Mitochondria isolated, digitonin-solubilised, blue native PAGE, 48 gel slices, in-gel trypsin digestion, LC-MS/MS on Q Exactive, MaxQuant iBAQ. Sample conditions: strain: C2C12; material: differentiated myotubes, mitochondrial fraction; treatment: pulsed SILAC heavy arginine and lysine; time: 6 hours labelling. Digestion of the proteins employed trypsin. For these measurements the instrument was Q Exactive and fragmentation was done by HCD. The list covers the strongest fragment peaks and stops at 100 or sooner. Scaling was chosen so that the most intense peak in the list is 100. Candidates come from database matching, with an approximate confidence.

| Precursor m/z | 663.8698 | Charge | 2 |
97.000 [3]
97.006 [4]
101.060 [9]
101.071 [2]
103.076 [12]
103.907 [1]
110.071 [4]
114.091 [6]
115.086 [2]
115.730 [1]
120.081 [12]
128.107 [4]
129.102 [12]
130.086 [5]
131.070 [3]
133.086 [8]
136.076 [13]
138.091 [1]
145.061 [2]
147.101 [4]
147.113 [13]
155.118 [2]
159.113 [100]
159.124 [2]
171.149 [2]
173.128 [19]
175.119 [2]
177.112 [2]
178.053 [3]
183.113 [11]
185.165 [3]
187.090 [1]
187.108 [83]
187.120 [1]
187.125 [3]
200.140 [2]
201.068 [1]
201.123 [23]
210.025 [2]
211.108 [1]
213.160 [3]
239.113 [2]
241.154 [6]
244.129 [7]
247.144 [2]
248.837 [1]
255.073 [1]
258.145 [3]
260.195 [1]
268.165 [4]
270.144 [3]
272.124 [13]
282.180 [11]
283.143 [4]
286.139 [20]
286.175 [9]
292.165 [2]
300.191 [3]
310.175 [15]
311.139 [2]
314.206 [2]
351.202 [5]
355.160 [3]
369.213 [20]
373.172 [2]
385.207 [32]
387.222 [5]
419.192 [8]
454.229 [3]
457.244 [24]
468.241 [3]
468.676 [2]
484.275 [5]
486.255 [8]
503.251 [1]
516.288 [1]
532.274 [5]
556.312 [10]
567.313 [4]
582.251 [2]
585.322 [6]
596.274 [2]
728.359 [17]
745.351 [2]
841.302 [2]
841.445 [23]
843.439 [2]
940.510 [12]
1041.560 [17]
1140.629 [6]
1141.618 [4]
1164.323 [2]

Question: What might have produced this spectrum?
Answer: SVVTVID(cam)VFYK
ID confidence: very likely, 90%

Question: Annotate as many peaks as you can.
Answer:
- 159.113: a2
- 187.108: b2
- 385.207: int VID(cam)
- 457.244: y3
- 841.445: y6
- 201.123: int VT
- 286.139: int ID(cam)
- 369.213: b4-18
- 173.128: int VT-28
- 728.359: y5
- 1041.560: y8
- 310.175: y2
- 147.113: y1
- 136.076: immonium Y
- 272.124: int D(cam)V
- 940.510: y7
- 120.081: immonium F
- 129.102: y1-18
- 183.113: int VT-18
- 282.180: int VVT-18
- 556.312: y4
- 286.175: b3
- 419.192: int D(cam)VF
- 486.255: int TVID(cam)
- 244.129: int D(cam)V-28
- 1140.629: y9
- 387.222: b4
- 532.274: int ID(cam)VF
- 130.086: y1-17
- 484.275: int VID(cam)V
- 283.143: int FY-28
- 268.165: b3-18
- 213.160: int VI
- 185.165: int VI-28
- 258.145: int ID(cam)-28
- 300.191: int VVT
- 314.206: int TVI
- 582.251: int D(cam)VFY
- 247.144: int VF
- 311.139: int FY
- 292.165: y2-18

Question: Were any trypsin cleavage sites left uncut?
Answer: No, none.

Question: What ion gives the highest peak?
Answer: m/z 159.113 is due to a2, that is, the first 2 residues (SV), charge 1+, minus CO.